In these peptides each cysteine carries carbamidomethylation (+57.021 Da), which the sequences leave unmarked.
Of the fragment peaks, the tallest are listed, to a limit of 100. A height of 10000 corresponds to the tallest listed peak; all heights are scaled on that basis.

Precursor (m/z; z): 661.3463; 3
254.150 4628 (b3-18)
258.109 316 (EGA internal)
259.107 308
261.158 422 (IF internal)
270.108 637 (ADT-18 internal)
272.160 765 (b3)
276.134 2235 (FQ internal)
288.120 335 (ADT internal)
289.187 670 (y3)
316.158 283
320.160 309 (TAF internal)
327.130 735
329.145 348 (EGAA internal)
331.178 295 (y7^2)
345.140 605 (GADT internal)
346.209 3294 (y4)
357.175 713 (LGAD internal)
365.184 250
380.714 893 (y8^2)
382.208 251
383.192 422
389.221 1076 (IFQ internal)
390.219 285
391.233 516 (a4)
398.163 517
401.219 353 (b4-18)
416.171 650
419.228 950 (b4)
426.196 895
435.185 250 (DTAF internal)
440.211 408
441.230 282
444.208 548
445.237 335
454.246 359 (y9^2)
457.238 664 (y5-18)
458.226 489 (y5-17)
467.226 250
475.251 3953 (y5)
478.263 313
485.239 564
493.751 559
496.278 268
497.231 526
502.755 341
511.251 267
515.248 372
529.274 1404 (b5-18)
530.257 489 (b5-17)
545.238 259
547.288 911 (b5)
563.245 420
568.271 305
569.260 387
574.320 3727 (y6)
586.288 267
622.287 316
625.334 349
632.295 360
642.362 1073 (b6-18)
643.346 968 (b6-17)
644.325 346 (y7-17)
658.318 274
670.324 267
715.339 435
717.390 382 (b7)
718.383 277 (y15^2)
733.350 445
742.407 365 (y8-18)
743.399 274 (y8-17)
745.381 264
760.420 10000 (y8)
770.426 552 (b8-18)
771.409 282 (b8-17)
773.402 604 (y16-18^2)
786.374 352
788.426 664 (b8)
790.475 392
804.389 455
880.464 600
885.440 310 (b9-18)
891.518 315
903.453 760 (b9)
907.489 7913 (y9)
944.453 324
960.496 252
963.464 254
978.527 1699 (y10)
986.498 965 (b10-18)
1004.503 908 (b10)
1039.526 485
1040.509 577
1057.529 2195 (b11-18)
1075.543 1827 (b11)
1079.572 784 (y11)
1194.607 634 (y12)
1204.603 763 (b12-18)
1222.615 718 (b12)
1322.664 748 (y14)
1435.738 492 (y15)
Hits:
1) GTIFQLGADTAFVSVEGAAK (firm, 99%)
Modifications: none | Theoretical neutral mass: 1981.0157 Da | Explained intensity: 79% | Cleavages seen: 15 of 19 | Source protein: Ribosomal protein S1 family protein (MXAN_3559, Q1D6H1) | Residues: 80-99

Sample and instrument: The material is from Myxococcus xanthus DK 1622. Experimental condition: strain: DK1622 background; material: cells. Protease: trypsin. Note that the data were acquired on Orbitrap Exploris 480 with HCD fragmentation.